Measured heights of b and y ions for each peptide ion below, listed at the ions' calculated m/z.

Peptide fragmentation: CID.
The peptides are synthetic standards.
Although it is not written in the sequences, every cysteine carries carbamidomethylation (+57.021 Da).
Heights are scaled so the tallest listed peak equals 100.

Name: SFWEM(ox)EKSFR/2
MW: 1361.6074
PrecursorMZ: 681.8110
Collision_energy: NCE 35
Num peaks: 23
235.108 3 b2
322.187 6 y2
333.682 1 y5++
407.200 3 y6++
409.219 39 y3
421.187 6 b3
471.721 4 y7++
477.705 1 b7++
521.221 2 b8++
537.314 27 y4
550.230 9 b4
564.761 100 y8++
594.755 3 b9++
638.295 18 y9++
666.357 19 y5
697.265 2 b5
813.392 20 y6
826.308 8 b6
942.435 25 y7
954.403 8 b7
1041.435 4 b8
1128.514 15 y8
1188.503 4 b9

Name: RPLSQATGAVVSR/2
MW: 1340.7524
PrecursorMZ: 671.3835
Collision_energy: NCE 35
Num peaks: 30
254.161 2 b2
262.151 4 y2
327.190 2 b6++
345.201 1 y7++
361.219 2 y3
367.245 3 b3
406.225 4 b8++
441.743 10 b9++
454.277 2 b4
460.288 4 y4
488.265 2 y10++
491.277 7 b10++
531.325 3 y5
582.336 6 b5
584.328 7 b12++
588.346 9 y6
593.333 10 y12++
653.373 100 b6
689.394 10 y7
754.421 6 b7
760.431 8 y8
811.442 7 b8
882.479 23 b9
888.490 5 y9
975.522 16 y10
981.548 47 b10
1080.616 22 b11
1088.606 10 y11
1167.648 23 b12
1185.659 65 y12

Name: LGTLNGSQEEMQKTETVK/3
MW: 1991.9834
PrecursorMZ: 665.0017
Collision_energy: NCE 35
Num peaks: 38
246.181 1 y2
272.160 4 b3
289.163 1 y5++
347.229 1 y3
353.211 1 y6++
385.245 2 b4
417.240 1 y7++
476.271 1 y4
482.760 7 y8++
499.287 3 b5
547.282 7 y9++
556.309 1 b6
577.319 3 y5
611.803 5 y10++
643.341 6 b7
675.832 3 y11++
705.414 2 y6
719.348 12 y12++
747.859 47 y13++
759.367 1 b14++
771.400 1 b8
804.880 100 y14++
823.888 1 b15++
833.473 2 y7
861.422 32 y15++
874.412 2 b16++
900.442 2 b9
911.946 21 y16++
923.946 3 b17++
940.457 23 y17++
964.513 2 y8
1029.485 1 b10
1093.556 1 y9
1160.525 1 b11
1222.598 1 y10
1288.584 1 b12
1350.657 1 y11
1416.679 1 b13

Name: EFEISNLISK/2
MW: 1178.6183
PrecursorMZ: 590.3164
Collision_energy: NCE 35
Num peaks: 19
234.145 17 y2
277.118 3 b2
331.198 1 y6++
347.229 10 y3
406.161 6 b3
452.261 2 y8++
460.313 6 y4
519.245 4 b4
525.795 1 y9++
574.356 16 y5
606.277 1 b5
661.388 100 y6
720.320 1 b6
774.472 22 y7
833.404 1 b7
903.515 13 y8
946.488 4 b8
1033.520 1 b9
1050.583 1 y9

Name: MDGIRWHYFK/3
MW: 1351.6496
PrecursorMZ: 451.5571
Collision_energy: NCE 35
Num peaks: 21
147.113 3 y1
229.126 1 y3++
247.075 6 b2
287.144 1 b5++
294.181 3 y2
304.096 1 b3
380.184 1 b6++
390.695 2 y5++
417.180 1 b4
457.245 7 y3
468.746 8 y6++
525.288 5 y7++
530.245 4 b8++
553.798 77 y8++
573.281 1 b5
594.303 3 y4
603.779 9 b9++
611.312 100 y9++
759.361 1 b6
780.383 1 y5
896.420 1 b7

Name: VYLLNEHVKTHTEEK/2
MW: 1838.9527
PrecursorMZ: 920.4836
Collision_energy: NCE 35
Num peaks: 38
263.139 5 b2
276.155 2 y2
376.223 15 b3
405.198 7 y3
435.229 2 b7++
486.261 1 y8++
489.307 6 b4
506.246 20 y4
554.791 2 y9++
599.335 2 b10++
603.350 7 b5
619.312 4 y10++
643.305 27 y5
667.864 5 b11++
676.334 17 y11++
718.388 6 b12++
732.393 32 b6
732.876 32 y12++
744.352 63 y6
782.910 37 b13++
789.418 39 y13++
847.431 100 b14++
869.452 48 b7
870.949 22 y14++
872.447 63 y7
968.520 77 b8
971.516 42 y8
1096.615 29 b9
1108.575 61 y9
1197.663 6 b10
1237.617 22 y10
1334.722 27 b11
1351.660 35 y11
1435.769 11 b12
1464.744 12 y12
1564.812 14 b13
1577.828 5 y13
1693.854 1 b14

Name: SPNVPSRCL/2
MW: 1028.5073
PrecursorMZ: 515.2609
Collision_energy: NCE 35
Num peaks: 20
185.092 3 b2
268.136 1 y4++
292.133 1 y2
299.135 7 b3
316.663 3 y5++
366.197 1 y6++
398.203 41 b4
423.219 1 y7++
448.234 1 y3
449.714 5 b8++
471.745 5 y8++
495.256 1 b5
535.266 2 y4
582.288 1 b6
632.318 100 y5
731.387 5 y6
738.389 2 b7
845.430 3 y7
898.420 1 b8
942.483 1 y8

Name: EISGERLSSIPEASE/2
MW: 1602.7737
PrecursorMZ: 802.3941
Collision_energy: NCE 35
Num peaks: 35
235.092 1 y2
243.134 1 b2
306.130 1 y3
330.166 1 b3
387.187 1 b4
435.172 1 y4
480.243 1 b9++
516.230 1 b5
532.225 82 y5
536.785 1 b10++
585.312 1 b11++
609.304 1 y11++
637.815 1 y12++
645.309 4 y6
649.833 1 b12++
672.331 2 b6
681.331 1 y13++
685.352 5 b13++
728.868 6 b14++
732.341 2 y7
785.415 2 b7
819.373 1 y8
872.447 4 b8
932.457 1 y9
959.479 5 b9
1072.563 100 b10
1088.558 1 y10
1169.616 1 b11
1217.601 1 y11
1274.622 1 y12
1298.659 2 b12
1361.654 1 y13
1369.696 2 b13
1456.728 1 b14
1474.738 1 y14

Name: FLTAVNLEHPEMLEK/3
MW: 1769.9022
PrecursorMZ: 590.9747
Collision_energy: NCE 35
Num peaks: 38
195.123 1 y3++
261.160 12 b2
276.155 1 y2
325.165 1 y5++
362.207 3 b3
373.691 2 y6++
389.239 1 y3
433.245 1 b4
442.221 3 y7++
506.742 1 y8++
513.274 1 b9++
520.280 1 y4
532.313 1 b5
561.801 1 b10++
563.284 3 y9++
620.306 8 y10++
626.322 1 b11++
646.356 1 b6
649.323 1 y5
669.840 16 y11++
691.842 1 b12++
705.358 24 y12++
746.375 8 y6
748.384 1 b13++
755.882 100 y13++
759.440 1 b7
812.424 5 y14++
812.906 5 b14++
883.434 2 y7
888.483 1 b8
1012.477 1 y8
1025.542 1 b9
1122.594 1 b10
1125.561 1 y9
1239.604 1 y10
1338.672 1 y11
1382.677 1 b12
1409.709 1 y12